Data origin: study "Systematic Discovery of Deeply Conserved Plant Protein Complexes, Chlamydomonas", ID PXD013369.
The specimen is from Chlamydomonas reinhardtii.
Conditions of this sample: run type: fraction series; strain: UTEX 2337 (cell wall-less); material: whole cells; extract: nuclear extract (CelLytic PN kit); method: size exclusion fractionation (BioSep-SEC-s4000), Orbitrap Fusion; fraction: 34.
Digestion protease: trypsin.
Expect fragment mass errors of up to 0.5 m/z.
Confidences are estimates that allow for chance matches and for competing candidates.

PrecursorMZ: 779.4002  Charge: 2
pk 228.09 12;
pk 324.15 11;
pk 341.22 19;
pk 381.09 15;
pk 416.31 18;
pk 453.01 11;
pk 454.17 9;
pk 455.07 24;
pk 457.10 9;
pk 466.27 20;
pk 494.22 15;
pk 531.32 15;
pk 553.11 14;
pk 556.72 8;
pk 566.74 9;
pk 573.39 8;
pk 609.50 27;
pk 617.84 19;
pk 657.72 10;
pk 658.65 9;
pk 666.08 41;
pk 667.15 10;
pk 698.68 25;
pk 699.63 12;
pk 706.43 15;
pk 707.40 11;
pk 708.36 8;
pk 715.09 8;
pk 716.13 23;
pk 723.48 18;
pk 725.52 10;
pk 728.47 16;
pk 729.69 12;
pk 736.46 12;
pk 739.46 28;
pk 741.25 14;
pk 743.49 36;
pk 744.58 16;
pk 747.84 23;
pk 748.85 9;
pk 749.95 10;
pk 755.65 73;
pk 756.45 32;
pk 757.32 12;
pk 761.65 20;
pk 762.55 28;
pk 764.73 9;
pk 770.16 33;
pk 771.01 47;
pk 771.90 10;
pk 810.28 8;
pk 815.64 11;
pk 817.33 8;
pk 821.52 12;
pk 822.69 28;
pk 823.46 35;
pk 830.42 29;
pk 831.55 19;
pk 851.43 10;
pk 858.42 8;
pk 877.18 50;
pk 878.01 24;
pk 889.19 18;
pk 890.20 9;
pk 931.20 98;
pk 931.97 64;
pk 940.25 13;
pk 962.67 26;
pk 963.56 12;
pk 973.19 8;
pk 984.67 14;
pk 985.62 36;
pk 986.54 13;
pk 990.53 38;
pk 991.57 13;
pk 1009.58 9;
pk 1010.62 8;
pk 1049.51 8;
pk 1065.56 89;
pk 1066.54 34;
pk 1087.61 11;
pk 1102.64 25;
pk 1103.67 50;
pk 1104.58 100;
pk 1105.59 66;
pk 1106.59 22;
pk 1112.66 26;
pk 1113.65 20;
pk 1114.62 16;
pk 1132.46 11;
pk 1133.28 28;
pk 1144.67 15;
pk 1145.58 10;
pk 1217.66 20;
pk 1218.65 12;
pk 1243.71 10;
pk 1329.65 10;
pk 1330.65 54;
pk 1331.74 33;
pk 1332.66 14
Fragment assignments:
- y3 +IKR, 416.31
- y4 +D, 531.32
- y6 +PD, 743.49
- y7 +S, 830.42
- y8 +C[Carbamidomethyl], 990.53
- y9 +N, 1104.58
- y10 +I, 1217.66
- y10++, 609.50
- y11 +I, 1330.65
- y11++, 666.08
- b2 +LN, 228.09
- b3 +I, 341.22
- b6 +INC[Carbamidomethyl], 728.47
- b9-H2O, 1009.58
- p-H2O++, 770.16
- y6 13C, 744.58
- y7 13C, 831.55
- y8 13C, 991.57
- y9 13C, 1105.59
- y10 13C, 1218.65
- y11 13C, 1331.74
Peptide call: LNIINC[Carbamidomethyl]SPDDIKR (confidence 0.99)
PTMs: carbamidomethylation on C6; Calculated mass: 1556.7981 Da; Backbone bonds with an ion: 8 of 12; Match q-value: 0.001; Protein: Glycerol-3-phosphate dehydrogenase [NAD(+)] (CHLRE_10g421700v5, A0A2K3D977); Position in protein: 150-162; Taxon: Chlamydomonas reinhardtii; Residues whose order the peaks leave open: L1-N2, P8-D9, I11-R13